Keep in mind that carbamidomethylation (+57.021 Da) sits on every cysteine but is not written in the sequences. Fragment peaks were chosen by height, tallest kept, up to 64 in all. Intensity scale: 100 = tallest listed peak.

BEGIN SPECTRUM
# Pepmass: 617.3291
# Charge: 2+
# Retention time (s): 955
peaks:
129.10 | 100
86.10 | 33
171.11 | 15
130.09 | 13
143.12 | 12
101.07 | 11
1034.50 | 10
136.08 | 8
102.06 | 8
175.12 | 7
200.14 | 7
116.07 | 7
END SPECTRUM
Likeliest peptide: KADPDAAHRPR
How sure: tentative
Neutral mass: 1232.644 Da
Fragment matches:
| m/z | ion |
|---|---|
| 175.12 | y1 |
| 200.14 | b2 |
| 1034.50 | y9 |

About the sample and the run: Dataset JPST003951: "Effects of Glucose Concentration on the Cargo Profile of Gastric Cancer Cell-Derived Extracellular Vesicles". This one is from Mus musculus. Experimental condition: strain: GAN-KP gastric cancer cells; material: extracellular vesicles from conditioned medium. Enzyme: trypsin. The spectra were recorded on Q Exactive.